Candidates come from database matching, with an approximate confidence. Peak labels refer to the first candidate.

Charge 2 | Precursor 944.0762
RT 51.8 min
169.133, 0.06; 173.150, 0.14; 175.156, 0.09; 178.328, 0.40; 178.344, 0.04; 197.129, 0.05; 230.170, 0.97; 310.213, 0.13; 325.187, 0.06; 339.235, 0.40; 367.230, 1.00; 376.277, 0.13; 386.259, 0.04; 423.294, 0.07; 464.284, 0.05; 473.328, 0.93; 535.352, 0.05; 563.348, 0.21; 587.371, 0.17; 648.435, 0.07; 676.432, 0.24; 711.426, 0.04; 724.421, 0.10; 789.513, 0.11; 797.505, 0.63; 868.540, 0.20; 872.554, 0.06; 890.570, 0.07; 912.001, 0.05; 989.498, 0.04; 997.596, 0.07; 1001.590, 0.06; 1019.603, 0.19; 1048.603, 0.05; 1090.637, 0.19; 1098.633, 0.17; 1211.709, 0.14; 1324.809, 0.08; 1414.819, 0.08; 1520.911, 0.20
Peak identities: 376.277 y(1) | 473.328 y(2) | 587.371 y(3) | 797.505 y(5) | 868.540 y(6) | 997.596 y(7) | 1098.633 y(8) | 1211.709 y(9) | 1324.809 y(10) | 1520.911 y(12) | 367.230 b(1) | 464.284 b(2) | 563.348 b(3) | 676.432 b(4) | 789.513 b(5) | 890.570 b(6) | 1019.603 b(7) | 1090.637 b(8) | 1414.819 b(11) | 872.554 b(6)-H2O | 1001.590 b(7)-H2O | 339.235 a(1) | 535.352 a(3) | 648.435 a(4) | 169.133 internal PV-CO | 197.129 internal PV | 310.213 internal PVL | 325.187 internal PLN | 423.294 internal PVLL | 230.170 whole tag
Best match: (tmt)-HPVLLTEAPLNPK(tmt)
Conf.: 0.99
Close rivals: none close
Modified residues: a TMT 6/10/11-plex tag on the N-terminus and a TMT 6/10/11-plex tag on K13 | Monoisotopic mass: 1886.1395 Da | Error: -0.9 ppm | Share of listed intensity explained: 87% | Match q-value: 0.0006 | Neutral mass: 1886.138 Da | Peptide ends: one end was not made by the enzyme | Stretches of unproven order: P9-L10

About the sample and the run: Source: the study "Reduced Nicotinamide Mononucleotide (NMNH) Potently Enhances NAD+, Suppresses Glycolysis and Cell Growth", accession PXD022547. Source species: Homo sapiens. Recorded for this sample: material: cultured cells. enzyme=trypsin. Setup: Orbitrap Fusion Lumos, HCD.